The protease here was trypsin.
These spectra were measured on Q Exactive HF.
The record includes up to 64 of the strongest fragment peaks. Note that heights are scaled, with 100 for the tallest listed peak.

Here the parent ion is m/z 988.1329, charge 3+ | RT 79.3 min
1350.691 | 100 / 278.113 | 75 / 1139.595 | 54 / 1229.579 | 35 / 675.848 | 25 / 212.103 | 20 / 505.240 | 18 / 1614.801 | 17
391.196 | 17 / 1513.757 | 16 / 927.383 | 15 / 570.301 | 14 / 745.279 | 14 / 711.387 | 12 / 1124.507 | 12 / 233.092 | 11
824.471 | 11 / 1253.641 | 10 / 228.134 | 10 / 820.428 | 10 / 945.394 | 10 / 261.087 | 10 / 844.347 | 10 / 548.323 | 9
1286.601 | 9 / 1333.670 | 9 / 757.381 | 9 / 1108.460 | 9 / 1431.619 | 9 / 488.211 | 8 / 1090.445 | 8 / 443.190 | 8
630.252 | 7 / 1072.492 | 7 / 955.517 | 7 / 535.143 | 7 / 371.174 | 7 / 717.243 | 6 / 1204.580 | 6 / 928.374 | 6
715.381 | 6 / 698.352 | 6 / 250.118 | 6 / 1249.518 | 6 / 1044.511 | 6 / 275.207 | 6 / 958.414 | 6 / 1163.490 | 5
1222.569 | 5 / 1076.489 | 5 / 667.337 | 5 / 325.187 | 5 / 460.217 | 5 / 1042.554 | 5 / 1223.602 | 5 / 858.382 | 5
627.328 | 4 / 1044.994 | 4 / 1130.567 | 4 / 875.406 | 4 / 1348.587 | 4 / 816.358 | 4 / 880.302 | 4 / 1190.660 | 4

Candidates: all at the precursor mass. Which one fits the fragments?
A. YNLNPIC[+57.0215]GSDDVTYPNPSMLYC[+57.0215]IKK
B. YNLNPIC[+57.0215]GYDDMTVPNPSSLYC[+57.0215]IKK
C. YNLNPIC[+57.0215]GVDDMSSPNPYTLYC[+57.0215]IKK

A - YNLNPIC[+57.0215]GSDDVTYPNPSMLYC[+57.0215]IKK. Series b and y, matched ions: 25 for A, 13 for B and 13 for C.

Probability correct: 99%
Annotated peaks: 212.103 is internal NP, 228.134 is internal NL, 250.118 is a2, 261.087 is b2-NH3, 275.207 is y2, 278.113 is b2, 325.187 is internal LNP, 371.174 is internal PIC[+57.0215], 391.196 is b3, 488.211 is b4-NH3, 505.240 is b4, 548.323 is y4, 570.301 is y9(2+), 627.328 is y10(2+), 630.252 is internal PIC[+57.0215]GSD, 667.337 is y11-NH3(2+), 675.848 is y11(2+), 698.352 is b6-NH3, 711.387 is y5, 715.381 is b6, 757.381 is y12(2+), 824.471 is y6, 858.382 is b7-NH3, 875.406 is b7, 955.517 is y7, 1042.554 is y8, 1124.507 is y19(2+), 1139.595 is y9, 1229.579 is y21(2+), 1249.518 is b11, 1253.641 is y10, 1286.601 is y22(2+), 1333.670 is y11-NH3, 1348.587 is b12, 1350.691 is y11, 1431.619 is b13-H2O, 1513.757 is y12, 1614.801 is y13